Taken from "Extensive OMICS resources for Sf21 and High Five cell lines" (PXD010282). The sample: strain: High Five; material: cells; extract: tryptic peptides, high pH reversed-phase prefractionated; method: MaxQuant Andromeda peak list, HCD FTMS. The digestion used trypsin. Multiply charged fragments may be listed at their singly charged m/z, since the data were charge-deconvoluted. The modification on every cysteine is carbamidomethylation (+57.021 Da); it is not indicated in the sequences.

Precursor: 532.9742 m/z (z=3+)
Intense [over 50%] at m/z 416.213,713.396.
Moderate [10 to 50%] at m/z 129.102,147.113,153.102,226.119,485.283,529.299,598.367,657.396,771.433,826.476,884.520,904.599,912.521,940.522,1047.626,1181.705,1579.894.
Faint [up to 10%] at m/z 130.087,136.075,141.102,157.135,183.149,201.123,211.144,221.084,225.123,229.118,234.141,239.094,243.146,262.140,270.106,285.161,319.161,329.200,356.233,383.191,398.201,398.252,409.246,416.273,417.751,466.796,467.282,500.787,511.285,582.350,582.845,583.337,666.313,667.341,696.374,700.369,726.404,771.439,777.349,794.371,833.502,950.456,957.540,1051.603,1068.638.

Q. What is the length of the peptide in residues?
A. 14 residues.

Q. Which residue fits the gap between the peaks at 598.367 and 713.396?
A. Difference 115.029, in line with aspartate (D) (residue mass 115.027).

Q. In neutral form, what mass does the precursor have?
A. 1595.901 Da. Working: subtract the proton mass 1.00728 from the m/z, then multiply by 3.

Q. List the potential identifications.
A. {"RQLSLDINKLPGDK": 0.99}

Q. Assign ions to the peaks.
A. {"129.102": "y1-H2O", "130.087": "y1-NH3", "147.113": "y1", "183.149": "int LP-CO", "201.123": "int LS", "211.144": "int LP", "229.118": "int LD", "234.141": "b4-H2O++", "243.146": "b4++", "262.140": "y2", "270.106": "int PGD", "319.161": "y3", "329.200": "y6++", "383.191": "int LPGD", "398.201": "y4-H2O", "398.252": "b3", "416.213": "y4", "485.283": "b4", "511.285": "y5-H2O", "529.299": "y5", "582.350": "b10-H2O++", "582.845": "b10-NH3++", "598.367": "b5", "657.396": "y6", "696.374": "b6-NH3", "713.396": "b6", "771.439": "y7", "826.476": "b7", "884.520": "y8", "912.521": "a8", "940.522": "b8", "1051.603": "b9-NH3", "1181.705": "b10"}

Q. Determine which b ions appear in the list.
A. b3, b4, b5, b6, b7, b8 and b10.